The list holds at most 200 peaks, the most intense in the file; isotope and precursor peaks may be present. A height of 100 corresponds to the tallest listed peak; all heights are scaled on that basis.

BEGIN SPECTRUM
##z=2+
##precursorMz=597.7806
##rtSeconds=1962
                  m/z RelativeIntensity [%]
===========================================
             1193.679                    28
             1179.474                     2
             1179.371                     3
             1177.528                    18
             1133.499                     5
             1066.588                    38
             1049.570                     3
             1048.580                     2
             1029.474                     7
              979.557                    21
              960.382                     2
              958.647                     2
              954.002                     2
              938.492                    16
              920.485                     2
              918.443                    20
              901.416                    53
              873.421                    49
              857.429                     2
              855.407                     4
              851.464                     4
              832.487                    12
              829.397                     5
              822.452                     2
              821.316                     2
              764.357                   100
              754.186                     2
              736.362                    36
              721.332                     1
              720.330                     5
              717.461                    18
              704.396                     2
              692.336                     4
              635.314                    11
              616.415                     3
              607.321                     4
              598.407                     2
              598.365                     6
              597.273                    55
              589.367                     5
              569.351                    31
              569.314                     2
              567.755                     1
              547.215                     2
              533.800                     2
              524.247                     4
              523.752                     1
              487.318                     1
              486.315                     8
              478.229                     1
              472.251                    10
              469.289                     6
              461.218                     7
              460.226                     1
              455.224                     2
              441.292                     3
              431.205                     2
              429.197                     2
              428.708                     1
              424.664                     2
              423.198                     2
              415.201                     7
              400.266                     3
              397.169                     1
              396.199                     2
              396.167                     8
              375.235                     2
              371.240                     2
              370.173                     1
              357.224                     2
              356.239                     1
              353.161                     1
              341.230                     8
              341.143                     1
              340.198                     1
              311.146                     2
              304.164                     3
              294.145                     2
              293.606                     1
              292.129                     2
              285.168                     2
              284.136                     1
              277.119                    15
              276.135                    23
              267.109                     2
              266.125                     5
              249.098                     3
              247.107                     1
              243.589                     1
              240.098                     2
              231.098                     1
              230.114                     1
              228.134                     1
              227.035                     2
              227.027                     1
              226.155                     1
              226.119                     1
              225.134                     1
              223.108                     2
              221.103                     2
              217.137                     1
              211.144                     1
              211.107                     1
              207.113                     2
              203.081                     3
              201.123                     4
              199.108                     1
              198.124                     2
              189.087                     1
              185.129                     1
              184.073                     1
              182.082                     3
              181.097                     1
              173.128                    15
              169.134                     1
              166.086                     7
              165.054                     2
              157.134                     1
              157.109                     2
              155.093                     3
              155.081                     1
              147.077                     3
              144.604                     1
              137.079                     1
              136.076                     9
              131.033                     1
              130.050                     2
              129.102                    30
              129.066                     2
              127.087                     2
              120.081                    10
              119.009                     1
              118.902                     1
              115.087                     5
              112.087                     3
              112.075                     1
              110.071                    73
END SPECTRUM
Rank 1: TVRDYEHQF (very high, 99%)
Modified residues: none | Theoretical neutral mass: 1193.5465 Da | Share of listed intensity explained: 46% | Cleavages seen: 7 of 8 | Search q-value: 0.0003 | Protein's organism: Homo sapiens | Observed mass: 1193.547 Da
Matched peaks: 166.086 y1 | 294.145 y2 | 431.205 y3 | 201.123 b2 | 357.224 b3 | 472.251 b4 | 635.314 b5 | 764.357 b6 | 901.416 b7 | 1029.474 b8 | 276.135 y2-H2O | 277.119 y2-NH3 | 821.316 y6-NH3 | 340.198 b3-NH3 | 455.224 b4-NH3 | 173.128 a2 | 607.321 a5 | 736.362 a6 | 873.421 a7 | 110.071 immonium H | 112.087 immonium R-NH3 | 120.081 immonium F | 136.076 immonium Y | 137.079 immonium Y iso1
Apparently also in the isolation window: KSFDTSLIRK, 2+, precursor 597.85. Ions: 478.229 b4 | 616.415 y5 | 717.461 y6 | 832.487 y7 | 979.557 y8 | 1048.580 b9 | 1066.588 y9

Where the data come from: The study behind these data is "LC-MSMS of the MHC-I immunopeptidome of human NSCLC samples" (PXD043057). The sample analysed here came from Homo sapiens. Sample conditions: material: lung tumor tissue; clinical group: non-small cell lung carcinoma; extract: MHC class I immunoprecipitation (W6/32), eluted peptides. Protease treatment was omitted before the peptides were measured. The instrument used was orbitrap.